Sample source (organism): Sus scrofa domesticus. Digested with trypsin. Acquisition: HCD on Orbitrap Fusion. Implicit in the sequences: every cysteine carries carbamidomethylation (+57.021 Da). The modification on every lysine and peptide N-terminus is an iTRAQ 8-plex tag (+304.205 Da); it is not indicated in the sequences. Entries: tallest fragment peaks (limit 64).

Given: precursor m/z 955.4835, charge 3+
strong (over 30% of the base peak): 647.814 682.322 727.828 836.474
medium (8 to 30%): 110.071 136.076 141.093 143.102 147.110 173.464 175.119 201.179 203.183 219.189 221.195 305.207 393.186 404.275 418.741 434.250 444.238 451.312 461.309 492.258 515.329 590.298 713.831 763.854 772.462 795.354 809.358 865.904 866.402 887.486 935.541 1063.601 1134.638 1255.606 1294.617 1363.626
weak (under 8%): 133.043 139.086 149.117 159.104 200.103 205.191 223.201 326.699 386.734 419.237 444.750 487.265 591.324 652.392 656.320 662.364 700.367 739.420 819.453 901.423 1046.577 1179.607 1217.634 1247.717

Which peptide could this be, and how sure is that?
RPVDDYEN(deam)CYLAQVPSHAVVAR [0.99]

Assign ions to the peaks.
836.474 -> y8+, 727.828 -> b9++, 647.814 -> b8++, 136.076 -> Y immonium, 809.358 -> b10++, 1134.638 -> y11+, 935.541 -> y9+, 772.462 -> b4+, 1063.601 -> y10+, 887.486 -> b5+, 175.119 -> y1+, 1294.617 -> b8+, 110.071 -> H immonium, 515.329 -> y5+, 590.298 -> b7++, 866.402 -> b11++ M+1, 492.258 -> int. PSHAV, 461.309 -> b1+, 418.741 -> y8++, 865.904 -> b11++, 393.186 -> int. PSHA, 739.420 -> y7+, 591.324 -> int. PSHAVV, 326.699 -> y6++, 200.103 -> int. AQ, 819.453 -> y8-NH3+, 1247.717 -> y12+, 386.734 -> b4++, 1179.607 -> b7+, 652.392 -> y6+, 133.043 -> C(cam) immonium, 901.423 -> b12++, 1046.577 -> y10-NH3+

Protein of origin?
Serotransferrin (TF, P09571), residues 237 to 258 (not unique: other genes encoding it, 35).